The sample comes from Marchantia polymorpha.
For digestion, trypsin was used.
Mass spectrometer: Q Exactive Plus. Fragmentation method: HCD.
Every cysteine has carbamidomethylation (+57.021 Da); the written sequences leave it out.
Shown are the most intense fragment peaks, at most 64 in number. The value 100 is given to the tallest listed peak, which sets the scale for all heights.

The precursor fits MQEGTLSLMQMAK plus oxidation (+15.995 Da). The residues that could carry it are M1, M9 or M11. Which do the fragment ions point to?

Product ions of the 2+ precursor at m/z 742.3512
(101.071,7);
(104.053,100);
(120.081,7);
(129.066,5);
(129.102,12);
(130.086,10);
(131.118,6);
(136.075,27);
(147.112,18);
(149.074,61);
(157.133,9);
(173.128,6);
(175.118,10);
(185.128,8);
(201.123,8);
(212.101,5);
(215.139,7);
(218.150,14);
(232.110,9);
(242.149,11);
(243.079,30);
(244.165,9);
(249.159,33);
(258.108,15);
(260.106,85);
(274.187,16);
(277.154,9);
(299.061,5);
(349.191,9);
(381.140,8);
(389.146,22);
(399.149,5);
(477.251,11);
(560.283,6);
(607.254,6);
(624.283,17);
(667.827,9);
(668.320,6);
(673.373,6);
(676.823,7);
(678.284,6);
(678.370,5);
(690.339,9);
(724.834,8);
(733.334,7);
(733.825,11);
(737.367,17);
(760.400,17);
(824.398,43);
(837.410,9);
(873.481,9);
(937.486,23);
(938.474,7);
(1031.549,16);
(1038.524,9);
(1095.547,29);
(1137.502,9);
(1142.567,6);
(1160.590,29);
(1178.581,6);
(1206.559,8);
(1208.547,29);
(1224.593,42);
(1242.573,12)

When tested against y3 at 349.191 and y4 at 477.251, the placement at M9 holds and the placement at M11 does not. Compatible with b2 at 260.106, y7 at 824.398 and y11 at 1224.593: M9. Not compatible: M1. The peptide is MQEGTLSLM(+15.99)QMAK; the site is M9.

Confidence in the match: 0.98
Annotation: 147.112 -> y1, 218.150 -> y2, 349.191 -> y3, 477.251 -> y4, 624.283 -> y5, 737.367 -> y6, 824.398 -> y7, 937.486 -> y8, 1038.524 -> y9, 1095.547 -> y10, 1224.593 -> y11, 676.823 -> y12++, 260.106 -> b2, 389.146 -> b3, 129.102 -> y1-H2O, 130.086 -> y1-NH3, 201.123 -> y2-NH3, 560.283 -> y5-CH4SO, 607.254 -> y5-NH3, 673.373 -> y6-CH4SO, 760.400 -> y7-CH4SO, 873.481 -> y8-CH4SO, 1031.549 -> y10-CH4SO, 1160.590 -> y11-CH4SO, 667.827 -> y12-H2O++, 668.320 -> y12-NH3++, 243.079 -> b2-NH3, 232.110 -> a2, 733.334 -> prec-H2O++, 215.139 -> internal TL, 258.108 -> internal QE, 101.071 -> imm Q, 104.053 -> imm M